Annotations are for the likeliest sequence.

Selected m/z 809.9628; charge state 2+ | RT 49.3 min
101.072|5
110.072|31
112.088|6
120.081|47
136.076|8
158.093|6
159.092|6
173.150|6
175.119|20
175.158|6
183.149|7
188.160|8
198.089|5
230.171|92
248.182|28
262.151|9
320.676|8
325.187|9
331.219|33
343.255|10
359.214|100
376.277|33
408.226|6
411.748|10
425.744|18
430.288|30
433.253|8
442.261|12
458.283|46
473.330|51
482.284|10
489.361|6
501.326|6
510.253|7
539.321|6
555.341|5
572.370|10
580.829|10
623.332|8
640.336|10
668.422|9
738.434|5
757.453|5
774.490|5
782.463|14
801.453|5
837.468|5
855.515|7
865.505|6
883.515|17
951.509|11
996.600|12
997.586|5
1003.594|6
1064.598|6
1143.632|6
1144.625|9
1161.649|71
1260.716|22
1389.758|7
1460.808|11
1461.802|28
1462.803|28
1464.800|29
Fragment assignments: 175.119 is y1 +R, 510.253 is y4 +FMG, 623.332 is y5 +I, 837.468 is y7 +TI, 951.509 is y8 +N, 1064.598 is y9 +L, 1161.649 is y10 +P, 1260.716 is y11 +V, 359.214 is b1 +(+229.16)-E, 458.283 is b2 +V, 555.341 is b3 +P, 668.422 is b4 +L, 782.463 is b5 +N, 883.515 is b6 +T, 996.600 is b7 +I, 158.093 is y1-NH3, 1143.632 is y10-H2O, 1144.625 is y10-NH3, 865.505 is b6-H2O, 331.219 is a1, 430.288 is a2, 855.515 is a6, 801.453 is precursor-NH3++, 325.187 is PLN internal, 539.321 is PLNTI internal, 112.088 is imm. R-NH3, 120.081 is imm. F, 230.171 is whole tag
Best hit: (+229.16)-EVPLNTIIFMGR - firm, 99%
Modifications: a TMT 6/10/11-plex tag on the N-terminus; Monoisotopic mass: 1617.9115 Da; Error: -0.3 ppm; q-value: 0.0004; Protein match: Antithrombin-III (SERPINC1, P01008); Location: 446-457; Neutral mass: 1617.911 Da

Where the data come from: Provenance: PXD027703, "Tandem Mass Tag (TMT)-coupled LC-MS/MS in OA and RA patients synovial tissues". In terms of species, the sample is from Homo sapiens. The sample: run type: fraction series; material: synovial tissue; mixed groups: rheumatoid arthritis pools and osteoarthritis pools; extract: high pH reversed-phase peptide fraction. Enzymatic digestion was performed using trypsin. MS instrument: Q Exactive | fragmentation: HCD.